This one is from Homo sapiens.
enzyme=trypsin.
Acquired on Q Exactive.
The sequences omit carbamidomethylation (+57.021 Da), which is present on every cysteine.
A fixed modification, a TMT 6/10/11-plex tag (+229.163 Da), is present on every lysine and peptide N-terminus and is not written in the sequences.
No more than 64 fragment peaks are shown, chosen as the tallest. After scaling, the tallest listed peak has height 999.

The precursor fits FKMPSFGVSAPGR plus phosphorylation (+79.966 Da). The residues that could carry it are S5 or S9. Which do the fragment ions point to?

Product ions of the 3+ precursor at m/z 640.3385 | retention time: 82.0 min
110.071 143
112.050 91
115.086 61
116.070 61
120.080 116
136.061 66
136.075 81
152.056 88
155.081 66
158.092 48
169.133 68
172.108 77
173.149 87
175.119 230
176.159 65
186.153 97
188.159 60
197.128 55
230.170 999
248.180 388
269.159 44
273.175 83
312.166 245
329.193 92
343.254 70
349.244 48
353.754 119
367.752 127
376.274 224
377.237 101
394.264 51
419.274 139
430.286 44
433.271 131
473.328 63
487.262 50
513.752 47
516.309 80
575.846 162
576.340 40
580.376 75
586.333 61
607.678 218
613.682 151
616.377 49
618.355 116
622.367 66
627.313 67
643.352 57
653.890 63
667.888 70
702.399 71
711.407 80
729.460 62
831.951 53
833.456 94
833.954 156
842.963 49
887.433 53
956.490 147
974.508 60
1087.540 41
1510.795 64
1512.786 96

Compatible with y5+ at 487.262, y6+ at 586.333 and y7+ at 643.352: S5. Not compatible: S9. The modification is assigned to S5: FKMPS(+79.97)FGVSAPGR.

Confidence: very strong, 99%
Peaks accounted for:
- imm(F), 120.080
- y1-NH3+, 158.092
- y1+, 175.119
- cleaved tag, 230.170
- y3-NH3+, 312.166
- y3+, 329.193
- a1+, 349.244
- b2++, 367.752
- b1+, 377.237
- b3++, 433.271
- y5+, 487.262
- b5-H3PO4++, 516.309
- y6+, 586.333
- parent-H3PO4+++, 607.678
- b7-H3PO4++, 618.355
- y7+, 643.352
- b8-H3PO4++, 667.888
- b9-H3PO4++, 711.407
- y10-H3PO4+, 956.490
- y11-H3PO4+, 1087.540